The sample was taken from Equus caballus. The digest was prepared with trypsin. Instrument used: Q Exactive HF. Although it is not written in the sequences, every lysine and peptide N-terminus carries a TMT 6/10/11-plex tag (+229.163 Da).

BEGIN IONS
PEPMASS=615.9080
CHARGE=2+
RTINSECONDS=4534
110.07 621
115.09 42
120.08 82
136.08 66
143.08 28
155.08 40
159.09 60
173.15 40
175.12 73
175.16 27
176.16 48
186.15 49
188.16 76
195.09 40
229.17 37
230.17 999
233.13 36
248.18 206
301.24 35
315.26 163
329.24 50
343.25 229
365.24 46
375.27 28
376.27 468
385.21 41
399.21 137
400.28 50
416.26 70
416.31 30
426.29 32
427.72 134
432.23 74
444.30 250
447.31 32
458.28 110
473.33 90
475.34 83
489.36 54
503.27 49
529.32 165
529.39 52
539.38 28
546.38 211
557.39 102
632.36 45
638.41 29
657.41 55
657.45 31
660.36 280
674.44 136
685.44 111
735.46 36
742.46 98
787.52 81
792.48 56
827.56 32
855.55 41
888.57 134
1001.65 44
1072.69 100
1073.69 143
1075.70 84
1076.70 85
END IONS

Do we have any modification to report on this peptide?
Modifications to report: none.

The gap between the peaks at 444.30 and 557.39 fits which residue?
A difference of 113.09 is observed; it matches leucine or isoleucine (L/I), residue mass 113.08.

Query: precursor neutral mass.
(m/z − 1.00728) × 2 = 1229.801 Da.

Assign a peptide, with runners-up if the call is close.
LTIQGLK (secure, 99%)

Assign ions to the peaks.
y1 +K at 376.27, y2 +L at 489.36, y3 +G at 546.38, y4 +Q at 674.44, y5 +I at 787.52, y6 +T at 888.57, b1 +L at 343.25, b2 +T at 444.30, b3 +I at 557.39, b4 +Q at 685.44, b5 +G at 742.46, b6 +L at 855.55, y4-NH3 at 657.41, b2-H2O at 426.29, b3-H2O at 539.38, a1 at 315.26, a2 at 416.31, a3 at 529.39, a4 at 657.45, a6 at 827.56, tag ion at 230.17

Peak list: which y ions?
y1, y2, y3, y4, y5 and y6.